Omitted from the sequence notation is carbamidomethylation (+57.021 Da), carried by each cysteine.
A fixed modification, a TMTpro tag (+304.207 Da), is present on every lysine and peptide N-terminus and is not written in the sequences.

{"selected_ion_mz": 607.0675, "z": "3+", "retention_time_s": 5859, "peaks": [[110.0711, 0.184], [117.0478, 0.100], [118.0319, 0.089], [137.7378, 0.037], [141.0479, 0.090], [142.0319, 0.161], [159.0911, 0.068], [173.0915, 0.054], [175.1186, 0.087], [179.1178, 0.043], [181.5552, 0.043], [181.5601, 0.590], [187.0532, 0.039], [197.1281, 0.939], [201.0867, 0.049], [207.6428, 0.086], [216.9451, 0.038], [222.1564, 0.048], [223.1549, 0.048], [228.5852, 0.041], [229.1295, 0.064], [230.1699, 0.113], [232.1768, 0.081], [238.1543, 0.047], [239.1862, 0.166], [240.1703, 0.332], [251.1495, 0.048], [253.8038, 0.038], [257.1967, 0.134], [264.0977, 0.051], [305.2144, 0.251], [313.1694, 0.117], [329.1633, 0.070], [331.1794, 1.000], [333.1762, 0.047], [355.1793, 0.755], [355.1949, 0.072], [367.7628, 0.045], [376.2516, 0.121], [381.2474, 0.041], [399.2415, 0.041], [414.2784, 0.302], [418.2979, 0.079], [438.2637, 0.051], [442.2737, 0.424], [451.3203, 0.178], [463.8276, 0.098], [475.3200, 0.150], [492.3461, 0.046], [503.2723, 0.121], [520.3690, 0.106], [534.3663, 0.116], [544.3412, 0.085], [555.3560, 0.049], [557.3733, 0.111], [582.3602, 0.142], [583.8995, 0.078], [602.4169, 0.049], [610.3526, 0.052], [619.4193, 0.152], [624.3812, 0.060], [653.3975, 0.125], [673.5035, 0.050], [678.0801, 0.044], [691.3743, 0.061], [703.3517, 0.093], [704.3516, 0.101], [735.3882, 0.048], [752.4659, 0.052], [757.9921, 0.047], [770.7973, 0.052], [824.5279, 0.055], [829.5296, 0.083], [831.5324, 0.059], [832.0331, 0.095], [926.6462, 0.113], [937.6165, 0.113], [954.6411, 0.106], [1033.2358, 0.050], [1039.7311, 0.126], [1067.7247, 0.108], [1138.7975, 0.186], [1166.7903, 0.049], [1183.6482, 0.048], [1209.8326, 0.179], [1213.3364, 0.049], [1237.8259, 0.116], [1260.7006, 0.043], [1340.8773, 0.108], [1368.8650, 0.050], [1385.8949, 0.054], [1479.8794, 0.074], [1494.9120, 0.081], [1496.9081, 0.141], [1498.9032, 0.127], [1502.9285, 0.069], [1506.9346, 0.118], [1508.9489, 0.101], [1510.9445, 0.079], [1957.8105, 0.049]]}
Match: LRPLGLLVAMK
ID confidence: fairly confident, 90%
Intensity explained: 21%
Bond coverage: 6 of 10
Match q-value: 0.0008
Observed mass: 1818.181 Da
Residues the ladder does not order: R2-L6
What each peak is: 305.21 tag ion; 418.30 b1; 451.32 y1; 534.37 b7(2+); 557.37 b2-NH3; 582.36 y2; 583.90 b8(2+); 619.42 b9(2+); 653.40 y3; 752.47 y4; 824.53 b5-NH3; 926.65 a6; 937.62 b6-NH3; 954.64 b6; 1039.73 a7; 1067.72 b7; 1138.80 a8; 1166.79 b8; 1209.83 a9; 1237.83 b9; 1340.88 a10; 1368.87 b10

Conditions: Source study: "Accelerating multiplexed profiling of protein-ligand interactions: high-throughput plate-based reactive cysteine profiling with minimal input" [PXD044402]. The biological source of the sample is Homo sapiens. Proteins were subjected to digestion with trypsin. Spectra from Orbitrap Eclipse, fragmentation method HCD.